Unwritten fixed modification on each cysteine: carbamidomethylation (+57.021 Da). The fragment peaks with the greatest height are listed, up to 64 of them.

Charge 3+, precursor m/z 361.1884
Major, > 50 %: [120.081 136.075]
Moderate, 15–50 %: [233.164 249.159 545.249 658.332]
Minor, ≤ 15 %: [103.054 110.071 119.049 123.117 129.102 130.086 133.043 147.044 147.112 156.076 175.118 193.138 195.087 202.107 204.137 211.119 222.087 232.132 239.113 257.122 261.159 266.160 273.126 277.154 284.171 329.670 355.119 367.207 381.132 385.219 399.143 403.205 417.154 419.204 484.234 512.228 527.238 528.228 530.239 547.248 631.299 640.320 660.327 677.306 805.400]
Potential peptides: {"YIFICTHK": 0.99}
Modifications: only the fixed ones | Formula: C51H76N12O12S | Theoretical neutral mass: 1080.5426 Da | Mass error: +0.7 ppm | Share of listed intensity explained: 89% | Protein match: Sucraseferredoxin-like family protein (DDB_G0270420, Q55BP2) | Protein's organism: Dictyostelium discoideum | Observed mass: 1080.543 Da | Residues whose order the peaks leave open: Y1-I2
Fragment assignments: 110.071 (immonium H), 120.081 (immonium F), 129.102 (y1-H2O), 130.086 (y1-NH3), 133.043 (immonium C(cam)), 136.075 (immonium Y), 147.112 (y1), 211.119 (internal TH-CO), 233.164 (internal IF-CO), 239.113 (internal TH), 249.159 (a2), 261.159 (internal IF), 266.160 (y2-H2O), 273.126 (y4^2), 277.154 (b2), 284.171 (y2), 329.670 (y5^2), 367.207 (y3-H2O), 381.132 (internal CTH-H2O), 385.219 (y3), 399.143 (internal CTH), 403.205 (y6^2), 512.228 (internal ICTH), 527.238 (y4-H2O), 528.228 (y4-NH3), 545.249 (y4), 640.320 (y5-H2O), 658.332 (y5), 805.400 (y6)

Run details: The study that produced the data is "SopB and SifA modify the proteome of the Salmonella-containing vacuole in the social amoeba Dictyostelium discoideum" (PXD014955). Species listed for the study: Dictyostelium discoideum and Salmonella enterica subsp. enterica serovar Typhimurium str. 14028S. The sample: fraction: gel slice 7. Proteins were proteolysed with trypsin. Tandem mass spectra were obtained on Q Exactive by means of HCD fragmentation.